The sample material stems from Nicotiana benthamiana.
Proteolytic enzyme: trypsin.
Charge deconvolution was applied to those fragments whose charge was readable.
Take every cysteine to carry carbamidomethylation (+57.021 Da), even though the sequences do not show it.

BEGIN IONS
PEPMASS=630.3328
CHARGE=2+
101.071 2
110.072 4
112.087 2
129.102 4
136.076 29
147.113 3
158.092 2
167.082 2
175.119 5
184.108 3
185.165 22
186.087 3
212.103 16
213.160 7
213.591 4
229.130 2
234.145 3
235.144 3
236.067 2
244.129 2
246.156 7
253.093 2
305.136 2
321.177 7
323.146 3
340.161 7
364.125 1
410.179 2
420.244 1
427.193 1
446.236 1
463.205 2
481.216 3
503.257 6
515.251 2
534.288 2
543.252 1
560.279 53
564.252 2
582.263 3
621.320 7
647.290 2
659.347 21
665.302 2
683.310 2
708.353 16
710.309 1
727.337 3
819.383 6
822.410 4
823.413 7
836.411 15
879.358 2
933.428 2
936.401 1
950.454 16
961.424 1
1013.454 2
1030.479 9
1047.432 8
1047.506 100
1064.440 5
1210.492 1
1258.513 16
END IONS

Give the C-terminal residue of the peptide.
Lysine (K).

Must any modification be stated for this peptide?
No, there is none to report.

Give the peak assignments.
immonium Q (101.071), y(1)-H2O (129.102), y(1) (147.113), PN-CO internal (184.108), a(2) (185.165), PN internal (212.103), b(2) (213.160), y(2) (234.145), y(3) (321.177), PNQ internal (340.161), y(4) (420.244), PNQS internal (427.193), y(10)-H2O++ (515.251), y(5) (534.288), y(6) (621.320), y(7) (708.353), y(8)-NH3 (819.383), b(8)-H2O (822.410), y(8) (836.411), y(9)-NH3 (933.428), y(9) (950.454), y(10)-NH3 (1030.479), y(10) (1047.506)

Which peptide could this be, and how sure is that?
LVPNQSSNVSSK
Estimated probability: 0.99

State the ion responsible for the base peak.
The ion y(10) accounts for m/z 1047.506: the last 10 residues (PNQSSNVSSK), charge 1+.

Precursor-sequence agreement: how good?
A theoretical m/z of 630.3331 puts the error at -0.5 ppm.

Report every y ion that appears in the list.
y1, y2, y3, y4, y5, y6, y7, y8, y9 and y10.

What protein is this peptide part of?
Uncharacterized protein LOC107824884 isoform X1 (LOC107824884, A0AC58U8K5, Nicotiana tabacum), residues 335 to 346.